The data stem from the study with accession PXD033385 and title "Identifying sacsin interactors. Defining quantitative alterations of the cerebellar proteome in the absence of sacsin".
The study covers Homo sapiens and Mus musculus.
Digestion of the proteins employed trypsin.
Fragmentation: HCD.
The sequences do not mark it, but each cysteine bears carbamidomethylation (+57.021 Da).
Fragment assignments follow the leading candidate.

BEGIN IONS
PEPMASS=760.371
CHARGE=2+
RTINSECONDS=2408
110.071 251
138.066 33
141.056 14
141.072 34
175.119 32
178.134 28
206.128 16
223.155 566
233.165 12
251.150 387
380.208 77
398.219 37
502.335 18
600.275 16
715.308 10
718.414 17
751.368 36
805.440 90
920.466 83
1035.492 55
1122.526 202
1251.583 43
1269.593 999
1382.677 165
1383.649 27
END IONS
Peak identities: 175.119 (y1), 502.335 (y4), 718.414 (y6), 805.440 (y7), 920.466 (y8), 1035.492 (y9), 1122.526 (y10), 1269.593 (y11), 1382.677 (y12), 251.150 (b2), 398.219 (b3), 600.275 (b5), 715.308 (b6), 1251.583 (y11-H2O), 380.208 (b3-H2O), 223.155 (a2), 751.368 (prec-H2O 2+), 110.071 (imm. H)
Best candidate: HIFSDDSSELTIR
How sure: firm
Modifications: none | Chemical formula: C65H102N18O24 | Theoretical neutral mass: 1518.7314 Da | Share of listed intensity explained: 95% | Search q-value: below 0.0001 | Source protein: Neural cell adhesion molecule 1 (Ncam1, P13595) | Species: Mus musculus | Order taken from the database: S8-E9, L10-I12